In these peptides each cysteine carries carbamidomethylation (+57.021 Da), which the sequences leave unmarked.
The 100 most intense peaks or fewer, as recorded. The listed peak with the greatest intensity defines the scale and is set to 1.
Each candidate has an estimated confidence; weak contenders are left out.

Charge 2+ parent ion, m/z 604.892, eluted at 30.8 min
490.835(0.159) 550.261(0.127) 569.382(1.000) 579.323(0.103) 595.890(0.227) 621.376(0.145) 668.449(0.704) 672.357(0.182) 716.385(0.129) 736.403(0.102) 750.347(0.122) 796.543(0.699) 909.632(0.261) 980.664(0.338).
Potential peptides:
1. EVALKVPVVVR	99%
PTMs: none; Elemental formula: C56H101N15O14; Theoretical neutral mass: 1207.7652 Da; Intensity explained: 79%; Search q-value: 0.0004; Observed mass: 1207.769 Da; Residues whose order the peaks leave open: E1-V2, P7-R11
Peak identities: 490.835 [y9++], 569.382 [y5], 595.890 [p-H2O++], 668.449 [y6], 796.543 [y7], 909.632 [y8], 980.664 [y9]

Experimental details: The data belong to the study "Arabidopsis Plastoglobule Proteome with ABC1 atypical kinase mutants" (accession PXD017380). Material from Arabidopsis thaliana was analysed. The digest was prepared with trypsin. Instrument: Q Exactive.